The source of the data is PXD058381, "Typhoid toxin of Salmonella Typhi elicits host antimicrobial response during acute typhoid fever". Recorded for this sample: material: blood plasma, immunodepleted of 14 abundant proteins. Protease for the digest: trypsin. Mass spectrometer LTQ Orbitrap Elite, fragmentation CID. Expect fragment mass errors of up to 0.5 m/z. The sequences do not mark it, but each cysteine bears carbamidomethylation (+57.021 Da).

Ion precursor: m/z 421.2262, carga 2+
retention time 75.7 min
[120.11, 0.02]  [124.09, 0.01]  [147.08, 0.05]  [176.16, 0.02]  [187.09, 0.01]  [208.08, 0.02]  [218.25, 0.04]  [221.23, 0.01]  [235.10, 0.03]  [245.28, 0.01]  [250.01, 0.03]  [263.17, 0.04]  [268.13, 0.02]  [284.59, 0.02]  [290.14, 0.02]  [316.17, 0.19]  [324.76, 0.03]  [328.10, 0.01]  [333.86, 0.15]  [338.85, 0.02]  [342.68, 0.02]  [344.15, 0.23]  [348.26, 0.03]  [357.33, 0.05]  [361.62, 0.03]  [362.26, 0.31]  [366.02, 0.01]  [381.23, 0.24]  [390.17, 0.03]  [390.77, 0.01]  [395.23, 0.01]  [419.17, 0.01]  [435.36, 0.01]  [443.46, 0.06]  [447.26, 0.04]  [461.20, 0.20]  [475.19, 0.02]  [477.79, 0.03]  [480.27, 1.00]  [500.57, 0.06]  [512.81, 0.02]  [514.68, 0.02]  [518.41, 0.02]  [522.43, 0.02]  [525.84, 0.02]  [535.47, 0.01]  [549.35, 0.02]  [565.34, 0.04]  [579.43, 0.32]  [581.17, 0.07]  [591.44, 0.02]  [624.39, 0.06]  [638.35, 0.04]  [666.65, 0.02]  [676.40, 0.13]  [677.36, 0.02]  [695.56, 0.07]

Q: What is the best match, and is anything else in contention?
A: (fo)-FSVVYAK (confidence 0.85); or none of these (confidence 0.15)

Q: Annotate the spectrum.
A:
147.08 y1+
218.25 y2+
381.23 y3+
480.27 y4+
579.43 y5+
333.86 y6++
263.17 b2+
362.26 b3+
461.20 b4+
624.39 b5+
344.15 b3-H2O+
235.10 a2+
120.11 immonium F

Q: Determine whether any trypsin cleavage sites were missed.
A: No missed cleavages.

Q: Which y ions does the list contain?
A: y1, y2, y3, y4, y5 and y6.